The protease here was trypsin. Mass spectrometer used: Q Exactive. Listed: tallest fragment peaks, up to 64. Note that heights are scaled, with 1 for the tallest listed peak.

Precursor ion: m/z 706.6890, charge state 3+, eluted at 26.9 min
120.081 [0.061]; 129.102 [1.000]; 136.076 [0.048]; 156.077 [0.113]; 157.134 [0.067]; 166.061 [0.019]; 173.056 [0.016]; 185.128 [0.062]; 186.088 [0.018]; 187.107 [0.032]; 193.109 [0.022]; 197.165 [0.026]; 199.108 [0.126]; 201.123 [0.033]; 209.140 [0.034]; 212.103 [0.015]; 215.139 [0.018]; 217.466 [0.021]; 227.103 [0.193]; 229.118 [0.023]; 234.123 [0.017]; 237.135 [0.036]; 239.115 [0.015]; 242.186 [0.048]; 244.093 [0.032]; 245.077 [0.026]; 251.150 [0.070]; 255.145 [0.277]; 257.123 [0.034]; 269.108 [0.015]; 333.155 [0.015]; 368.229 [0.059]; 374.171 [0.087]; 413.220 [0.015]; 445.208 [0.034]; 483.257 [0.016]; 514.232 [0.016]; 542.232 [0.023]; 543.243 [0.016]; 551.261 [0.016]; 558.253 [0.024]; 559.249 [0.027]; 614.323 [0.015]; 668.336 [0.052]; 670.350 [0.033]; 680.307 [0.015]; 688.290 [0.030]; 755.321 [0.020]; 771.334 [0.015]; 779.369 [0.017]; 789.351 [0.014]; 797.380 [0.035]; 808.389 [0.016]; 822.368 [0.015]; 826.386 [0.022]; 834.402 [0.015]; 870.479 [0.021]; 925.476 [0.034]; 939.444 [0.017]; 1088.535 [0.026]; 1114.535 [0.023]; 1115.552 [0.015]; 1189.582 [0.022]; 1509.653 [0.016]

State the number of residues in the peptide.
Residues: 18.

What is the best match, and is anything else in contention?
1. IKPEFANETYKEGQDIHV - near certain, 99%

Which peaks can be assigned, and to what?
120.08 is F immonium | 136.08 is Y immonium | 237.14 is y2-H2O | 242.19 is b2 | 255.15 is y2 | 333.16 is int(FAN) | 368.23 is y3 | 374.17 is int(PEF) | 445.21 is int(PEFA) | 483.26 is y4 | 559.25 is int(PEFAN) | 668.34 is y6 | 688.29 is int(PEFANE) | 779.37 is y7-H2O | 797.38 is y7 | 925.48 is y8 | 1088.54 is y9 | 1189.58 is y10

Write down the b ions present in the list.
b2.

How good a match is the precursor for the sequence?
+1.1 ppm, based on a calculated m/z of 706.6883.

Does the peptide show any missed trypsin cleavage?
1 missed, following K11.

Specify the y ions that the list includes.
y2, y3, y4, y6, y7, y8, y9 and y10.